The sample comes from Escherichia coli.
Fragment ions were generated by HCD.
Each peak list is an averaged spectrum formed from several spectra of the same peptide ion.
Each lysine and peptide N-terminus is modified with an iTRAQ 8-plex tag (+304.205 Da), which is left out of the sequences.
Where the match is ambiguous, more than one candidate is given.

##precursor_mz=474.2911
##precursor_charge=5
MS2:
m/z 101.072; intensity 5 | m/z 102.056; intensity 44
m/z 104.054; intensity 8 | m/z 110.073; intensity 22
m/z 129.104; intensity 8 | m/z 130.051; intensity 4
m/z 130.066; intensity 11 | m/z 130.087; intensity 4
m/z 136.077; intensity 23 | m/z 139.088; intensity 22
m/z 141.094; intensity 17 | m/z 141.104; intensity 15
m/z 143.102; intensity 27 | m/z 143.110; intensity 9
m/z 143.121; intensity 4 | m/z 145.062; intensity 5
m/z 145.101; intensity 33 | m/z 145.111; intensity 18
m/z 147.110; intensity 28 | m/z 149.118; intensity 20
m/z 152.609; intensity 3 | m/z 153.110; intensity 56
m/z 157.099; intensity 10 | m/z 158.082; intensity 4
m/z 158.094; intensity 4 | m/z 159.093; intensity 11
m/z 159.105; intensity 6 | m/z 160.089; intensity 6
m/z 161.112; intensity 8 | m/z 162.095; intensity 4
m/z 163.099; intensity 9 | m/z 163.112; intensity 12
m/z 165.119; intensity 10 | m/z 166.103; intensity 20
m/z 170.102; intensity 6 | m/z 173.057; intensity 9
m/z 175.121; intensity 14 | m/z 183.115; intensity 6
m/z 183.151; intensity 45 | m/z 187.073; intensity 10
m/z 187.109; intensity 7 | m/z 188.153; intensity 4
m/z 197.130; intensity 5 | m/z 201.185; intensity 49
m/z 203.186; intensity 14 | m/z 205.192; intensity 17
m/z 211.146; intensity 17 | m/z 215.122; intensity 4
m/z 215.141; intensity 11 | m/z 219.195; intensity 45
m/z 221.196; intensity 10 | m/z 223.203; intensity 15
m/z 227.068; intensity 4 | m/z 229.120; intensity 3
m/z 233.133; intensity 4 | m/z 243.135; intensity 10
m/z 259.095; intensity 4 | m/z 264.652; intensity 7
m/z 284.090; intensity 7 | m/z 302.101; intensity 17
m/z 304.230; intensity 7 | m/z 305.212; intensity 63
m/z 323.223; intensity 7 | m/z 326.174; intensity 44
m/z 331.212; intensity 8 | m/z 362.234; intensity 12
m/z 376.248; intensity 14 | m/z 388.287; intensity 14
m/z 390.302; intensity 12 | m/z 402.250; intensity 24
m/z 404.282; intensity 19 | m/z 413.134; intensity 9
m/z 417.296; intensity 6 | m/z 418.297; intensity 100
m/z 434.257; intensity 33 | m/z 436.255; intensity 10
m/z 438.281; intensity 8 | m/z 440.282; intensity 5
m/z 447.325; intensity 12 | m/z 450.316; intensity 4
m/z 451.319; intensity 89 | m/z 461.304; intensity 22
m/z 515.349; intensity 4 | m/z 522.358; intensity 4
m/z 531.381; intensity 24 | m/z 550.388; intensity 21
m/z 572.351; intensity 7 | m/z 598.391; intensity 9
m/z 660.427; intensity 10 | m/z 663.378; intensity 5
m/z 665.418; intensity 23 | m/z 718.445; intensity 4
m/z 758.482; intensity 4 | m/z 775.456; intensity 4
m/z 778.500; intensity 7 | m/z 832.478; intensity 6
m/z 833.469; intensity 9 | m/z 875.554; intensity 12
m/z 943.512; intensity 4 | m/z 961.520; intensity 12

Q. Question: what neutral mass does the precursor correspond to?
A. 2366.419 Da, found by subtracting 1.00728 from the m/z and multiplying the difference by 5.

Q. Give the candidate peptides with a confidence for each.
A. ILEN[Deamidated]GEVKPLDVK 0.99

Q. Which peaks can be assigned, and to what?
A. 418.297 -> b(1), 451.319 -> y(1), 305.212 -> cleaved tag, 102.056 -> immonium E, 326.174 -> int. PLD, 531.381 -> b(2), 665.418 -> y(3), 550.388 -> y(2), 302.101 -> int. EN[Deamidated]G, 390.302 -> a(1), 875.554 -> y(5), 961.520 -> b(6), 660.427 -> b(3), 438.281 -> y(5)++, 284.090 -> int. EN[Deamidated]G-H2O, 778.500 -> y(4), 832.478 -> b(5), 943.512 -> b(6)-H2O, 718.445 -> int. GEVK, 775.456 -> b(4), 758.482 -> int. EVKP